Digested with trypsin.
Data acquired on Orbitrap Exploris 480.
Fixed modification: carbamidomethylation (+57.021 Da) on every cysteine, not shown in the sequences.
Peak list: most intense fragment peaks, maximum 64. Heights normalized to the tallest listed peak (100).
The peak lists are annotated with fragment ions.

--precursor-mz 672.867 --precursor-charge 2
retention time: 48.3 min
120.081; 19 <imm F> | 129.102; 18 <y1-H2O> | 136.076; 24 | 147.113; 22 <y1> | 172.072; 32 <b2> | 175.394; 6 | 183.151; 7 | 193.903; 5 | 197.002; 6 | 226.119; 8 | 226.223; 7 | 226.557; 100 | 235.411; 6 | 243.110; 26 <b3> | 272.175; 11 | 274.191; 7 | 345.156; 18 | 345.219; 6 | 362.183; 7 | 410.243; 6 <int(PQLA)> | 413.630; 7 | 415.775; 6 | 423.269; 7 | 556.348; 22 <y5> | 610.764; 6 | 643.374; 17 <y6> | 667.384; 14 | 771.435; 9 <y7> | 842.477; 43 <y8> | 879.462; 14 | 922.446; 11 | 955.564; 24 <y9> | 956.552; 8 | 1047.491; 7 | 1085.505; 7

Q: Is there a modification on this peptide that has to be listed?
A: No reportable modification.

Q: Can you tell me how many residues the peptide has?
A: The peptide has 13 residues.

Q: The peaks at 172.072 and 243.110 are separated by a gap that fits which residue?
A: The gap is 71.038, which matches alanine (A), residue mass 71.037.

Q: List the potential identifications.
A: GNAFLAQSPQLAK
Certainty: 99%

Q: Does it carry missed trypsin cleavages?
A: Zero.